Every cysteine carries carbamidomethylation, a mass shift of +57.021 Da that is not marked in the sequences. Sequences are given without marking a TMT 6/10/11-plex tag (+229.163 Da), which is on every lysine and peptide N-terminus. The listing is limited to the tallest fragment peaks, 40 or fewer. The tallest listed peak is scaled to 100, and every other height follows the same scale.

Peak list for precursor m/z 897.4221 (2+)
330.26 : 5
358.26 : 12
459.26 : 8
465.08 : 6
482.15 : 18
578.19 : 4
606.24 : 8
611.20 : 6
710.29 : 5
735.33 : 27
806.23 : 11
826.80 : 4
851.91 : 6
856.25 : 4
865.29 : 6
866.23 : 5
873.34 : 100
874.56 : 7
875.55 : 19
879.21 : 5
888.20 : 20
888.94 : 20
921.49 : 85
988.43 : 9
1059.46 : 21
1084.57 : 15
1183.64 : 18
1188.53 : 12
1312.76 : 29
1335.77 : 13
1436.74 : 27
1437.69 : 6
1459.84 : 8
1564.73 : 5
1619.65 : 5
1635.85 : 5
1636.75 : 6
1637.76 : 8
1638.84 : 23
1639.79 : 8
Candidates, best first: {"QTFEADYVEFCR": "firm"}
Mods: only the fixed ones
Chemical formula: C77[13C]4H117N18[15N]O25S
Precursor mass error: +0.2 ppm
Intensity explained: 79%
Cleavages seen: 11 of 11
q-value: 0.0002
Protein's organism: Paratrimastix pyriformis
Observed mass: 1792.830 Da
Order not fixed by the main ion series: none
Annotated peaks: 330.26 is a1 | 358.26 is b1 | 459.26 is b2 | 465.08 is y3-NH3 | 482.15 is y3 | 578.19 is a3 | 606.24 is b3 | 611.20 is y4 | 710.29 is y5 | 735.33 is b4 | 806.23 is b5 | 856.25 is y6-NH3 | 873.34 is y6 | 888.20 is prec-H2O²⁺ | 921.49 is b6 | 988.43 is y7 | 1059.46 is y8 | 1084.57 is b7 | 1183.64 is b8 | 1188.53 is y9 | 1312.76 is b9 | 1335.77 is y10 | 1436.74 is y11 | 1437.69 is y11 iso1 | 1459.84 is b10 | 1619.65 is b11

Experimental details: The biological material was derived from Paratrimastix pyriformis. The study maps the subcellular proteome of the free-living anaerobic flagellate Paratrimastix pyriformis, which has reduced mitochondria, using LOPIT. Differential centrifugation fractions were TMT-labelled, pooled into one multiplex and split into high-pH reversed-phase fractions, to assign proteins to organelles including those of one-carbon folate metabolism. The sample: material: cells; tmt channels: differential centrifugation subcellular fractions (LOPIT). Proteolytic enzyme: trypsin. How were the spectra acquired? On Orbitrap Fusion, using CID. Fragment tolerance: 0.5 m/z.